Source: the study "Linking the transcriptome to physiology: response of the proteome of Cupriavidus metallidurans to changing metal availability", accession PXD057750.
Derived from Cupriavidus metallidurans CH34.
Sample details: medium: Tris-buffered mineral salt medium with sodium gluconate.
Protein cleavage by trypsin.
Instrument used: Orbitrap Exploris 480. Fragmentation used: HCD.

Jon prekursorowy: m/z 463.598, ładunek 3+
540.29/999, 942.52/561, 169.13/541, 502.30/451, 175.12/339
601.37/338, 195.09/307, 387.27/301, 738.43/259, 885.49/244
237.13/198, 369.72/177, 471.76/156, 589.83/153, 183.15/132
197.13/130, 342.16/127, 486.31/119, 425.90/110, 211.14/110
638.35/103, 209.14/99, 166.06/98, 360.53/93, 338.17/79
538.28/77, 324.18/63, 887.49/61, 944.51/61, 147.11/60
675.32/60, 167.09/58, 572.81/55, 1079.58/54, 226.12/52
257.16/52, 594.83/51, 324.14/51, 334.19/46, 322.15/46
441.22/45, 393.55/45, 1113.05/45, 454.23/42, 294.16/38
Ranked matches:
1) LPVHGFHVDLVR | 99%
Mods: none; Elemental formula: C65H101N19O15; Theoretical neutral mass: 1387.7725 Da; Matched intensity: 88%; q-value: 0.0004; Observed mass: 1387.772 Da; Specificity: one end was not made by the enzyme
Peak annotations: y1 (175.12); y3 (387.27); y4 (502.30); y5 (601.37); y6 (738.43); y6^2 (369.72); y7 (885.49); y8 (942.52); y8^2 (471.76); y9 (1079.58); y9^2 (540.29); y9^3 (360.53); y10^2 (589.83); y10^3 (393.55); y11^2 (638.35); y11^3 (425.90); b2 (211.14); b8 (887.49); y2-NH3 (257.16); a2 (183.15); internal-HG-CO (167.09); internal-PV-CO (169.13); internal-HG (195.09); internal-PV (197.13); internal-VH-CO (209.14); internal-VH (237.13); internal-VHG (294.16); internal-PVH (334.19); internal-HGF (342.16); internal-VHGF (441.22); internal-PVHGF (538.28)